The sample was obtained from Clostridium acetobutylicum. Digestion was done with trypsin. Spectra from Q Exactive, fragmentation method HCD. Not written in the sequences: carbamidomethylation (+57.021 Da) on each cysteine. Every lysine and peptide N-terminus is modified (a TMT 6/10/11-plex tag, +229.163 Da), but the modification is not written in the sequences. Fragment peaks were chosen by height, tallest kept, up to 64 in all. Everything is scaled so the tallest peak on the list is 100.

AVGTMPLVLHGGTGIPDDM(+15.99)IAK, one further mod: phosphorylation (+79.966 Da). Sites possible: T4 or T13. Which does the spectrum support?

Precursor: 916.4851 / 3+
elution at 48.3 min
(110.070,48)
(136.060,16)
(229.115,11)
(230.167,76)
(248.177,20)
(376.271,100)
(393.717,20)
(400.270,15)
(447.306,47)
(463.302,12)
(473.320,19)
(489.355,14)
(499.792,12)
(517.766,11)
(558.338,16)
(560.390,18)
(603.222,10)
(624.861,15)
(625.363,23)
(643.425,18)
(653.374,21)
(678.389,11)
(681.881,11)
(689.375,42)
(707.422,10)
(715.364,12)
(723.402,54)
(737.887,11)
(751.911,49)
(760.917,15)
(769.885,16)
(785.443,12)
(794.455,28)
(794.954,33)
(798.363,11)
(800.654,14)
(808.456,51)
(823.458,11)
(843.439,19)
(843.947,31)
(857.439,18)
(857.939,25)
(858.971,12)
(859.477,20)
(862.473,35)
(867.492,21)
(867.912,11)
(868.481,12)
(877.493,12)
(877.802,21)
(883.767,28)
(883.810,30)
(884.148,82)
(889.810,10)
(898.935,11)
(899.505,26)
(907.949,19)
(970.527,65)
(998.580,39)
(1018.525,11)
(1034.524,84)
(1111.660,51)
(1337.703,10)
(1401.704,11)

Checked against b5+ at 689.375, b8+ at 998.580 and b9+ at 1111.660: T13 fits, no fit for T4. T13 carries the modification: AVGTMPLVLHGGT(+79.97)GIPDDM(+15.99)IAK.

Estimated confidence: 0.99
Peak annotations: 376.271 y1+ | 447.306 y2+ | 560.390 y3+ | 707.422 y4+ | 1034.524 y7+ | 517.766 y7++ | 400.270 b2+ | 558.338 b4+ | 689.375 b5+ | 899.505 b7+ | 998.580 b8+ | 1111.660 b9+ | 624.861 b10++ | 653.374 b11++ | 681.881 b12++ | 857.439 b15++ | 643.425 y4-CH4SO+ | 970.527 y7-CH4SO+ | 1401.704 y12-H3PO4+ | 769.885 y13-H3PO4++ | 723.402 b13-H3PO4++ | 751.911 b14-H3PO4++ | 808.456 b15-H3PO4++ | 883.810 prec-H3PO4+++ | 110.070 imm H | 230.167 intact tag | 857.939 b15++ M+1 | 884.148 prec-H3PO4+++ M+1